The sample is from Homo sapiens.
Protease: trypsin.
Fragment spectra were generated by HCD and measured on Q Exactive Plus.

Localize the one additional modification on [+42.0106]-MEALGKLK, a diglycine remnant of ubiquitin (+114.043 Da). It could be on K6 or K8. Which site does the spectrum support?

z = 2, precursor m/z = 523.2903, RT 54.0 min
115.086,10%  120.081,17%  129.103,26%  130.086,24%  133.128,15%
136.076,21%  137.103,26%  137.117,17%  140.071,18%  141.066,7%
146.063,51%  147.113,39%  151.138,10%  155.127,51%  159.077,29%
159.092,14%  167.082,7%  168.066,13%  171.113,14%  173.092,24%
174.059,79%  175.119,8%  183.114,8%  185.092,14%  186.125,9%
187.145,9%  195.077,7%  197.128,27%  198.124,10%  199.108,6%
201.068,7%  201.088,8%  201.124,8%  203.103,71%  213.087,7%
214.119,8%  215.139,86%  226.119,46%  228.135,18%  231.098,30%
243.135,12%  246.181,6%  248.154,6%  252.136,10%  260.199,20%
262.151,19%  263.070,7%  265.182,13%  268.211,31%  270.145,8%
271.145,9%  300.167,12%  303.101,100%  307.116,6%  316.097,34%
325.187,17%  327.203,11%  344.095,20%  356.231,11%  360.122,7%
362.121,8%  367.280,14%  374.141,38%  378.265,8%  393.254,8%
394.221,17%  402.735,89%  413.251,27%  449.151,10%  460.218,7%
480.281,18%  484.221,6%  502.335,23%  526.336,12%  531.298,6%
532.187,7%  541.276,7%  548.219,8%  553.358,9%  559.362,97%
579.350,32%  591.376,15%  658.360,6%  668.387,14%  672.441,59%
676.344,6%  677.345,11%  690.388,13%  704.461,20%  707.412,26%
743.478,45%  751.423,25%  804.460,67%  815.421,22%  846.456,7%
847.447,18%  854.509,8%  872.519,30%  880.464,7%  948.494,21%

y1 at 147.113 and y2 at 260.199 will fit K6 but will not fit K8. It sits on K6: [+42.0106]-MEALGK[+114.0429]LK.

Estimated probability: 0.99
Fragment ions:
| m/z | ion |
|---|---|
| 147.113 | y1 |
| 260.199 | y2 |
| 502.335 | y3 |
| 559.362 | y4 |
| 672.441 | y5 |
| 743.478 | y6 |
| 872.519 | y7 |
| 174.059 | b1 |
| 303.101 | b2 |
| 374.141 | b3 |
| 129.103 | y1-H2O |
| 130.086 | y1-NH3 |
| 854.509 | y7-H2O |
| 146.063 | a1 |
| 413.251 | LGK[+114.0429] internal |
| 526.336 | LGK[+114.0429]L internal |